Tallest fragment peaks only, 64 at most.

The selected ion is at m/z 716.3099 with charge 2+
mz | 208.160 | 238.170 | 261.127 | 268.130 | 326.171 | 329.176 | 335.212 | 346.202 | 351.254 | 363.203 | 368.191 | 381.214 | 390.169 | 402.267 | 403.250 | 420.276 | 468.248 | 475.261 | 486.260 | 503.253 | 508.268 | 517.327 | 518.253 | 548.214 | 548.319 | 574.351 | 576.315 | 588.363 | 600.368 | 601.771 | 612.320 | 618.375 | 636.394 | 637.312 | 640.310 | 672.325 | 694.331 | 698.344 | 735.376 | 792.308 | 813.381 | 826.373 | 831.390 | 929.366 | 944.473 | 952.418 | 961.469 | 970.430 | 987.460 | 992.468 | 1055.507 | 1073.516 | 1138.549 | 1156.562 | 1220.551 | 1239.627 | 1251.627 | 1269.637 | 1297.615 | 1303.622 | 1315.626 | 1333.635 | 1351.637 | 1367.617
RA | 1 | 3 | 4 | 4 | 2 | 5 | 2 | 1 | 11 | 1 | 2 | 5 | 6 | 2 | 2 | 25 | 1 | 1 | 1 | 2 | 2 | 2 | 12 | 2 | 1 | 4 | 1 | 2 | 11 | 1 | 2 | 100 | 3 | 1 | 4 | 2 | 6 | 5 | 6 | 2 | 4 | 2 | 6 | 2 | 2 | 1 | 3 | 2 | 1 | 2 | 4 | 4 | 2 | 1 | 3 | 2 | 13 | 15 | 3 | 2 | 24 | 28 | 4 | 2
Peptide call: LM[Oxidation]ELHGEGSSS[Phospho]GK[Label:2H(4)] (prob. 0.40) / LM[Oxidation]ELHGEGSS[Phospho]SGK[Label:2H(4)] (prob. 0.35) / LM[Oxidation]ELHGEGS[Phospho]SSGK[Label:2H(4)] (prob. 0.10)
Positional isomers that this scan does not fully resolve.
Source protein: Small ribosomal subunit protein eS1 (RPS3A, P61247); Location: 228-240; Observed mass: 1430.605 Da
Peaks accounted for for the leading candidate:
208.160,y2
261.127,b2
326.171,b3-64
390.169,b3
475.261,a4
503.253,b4
508.268,y6-98
576.315,b5-64
612.320,a5
637.312,y7-98
640.310,b5
694.331,y8-98
792.308,y8
826.373,b7
831.390,y9-98
929.366,y9
944.473,y10-98
952.418,b9-18
970.430,b9
1073.516,y11-98
1220.551,y12-98

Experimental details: In terms of species, the sample is from Homo sapiens. The digestion used trypsin. Instrument: Q Exactive HF-X. Peaks come from MaxQuant's processed lists, in which most multiply charged fragments are given as 1+.